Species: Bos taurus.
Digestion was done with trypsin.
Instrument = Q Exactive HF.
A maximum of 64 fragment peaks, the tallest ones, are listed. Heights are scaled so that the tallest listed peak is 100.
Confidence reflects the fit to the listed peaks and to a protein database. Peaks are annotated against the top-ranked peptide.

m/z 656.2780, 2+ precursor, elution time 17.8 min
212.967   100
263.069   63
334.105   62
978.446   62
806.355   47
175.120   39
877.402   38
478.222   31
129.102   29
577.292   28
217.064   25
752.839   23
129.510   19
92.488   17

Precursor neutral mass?
By the relation M = (m/z − 1.00728) × 2, M is 1310.541 Da.

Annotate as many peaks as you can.
175.120: y1+ +R, 478.222: y4+ +TSD, 577.292: y5+ +V, 806.355: y7+ +ND, 877.402: y8+ +A, 978.446: y9+ +T, 263.069: b2+ +M(+15.99)D, 334.105: b3+ +A

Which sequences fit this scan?
M(+15.99)DATANDVTSDR
Conf.: near certain, 99%

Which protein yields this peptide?
Protein disulfide-isomerase A4 (PDIA4, Q29RV1), residues 581 to 592.

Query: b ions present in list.
b2 and b3.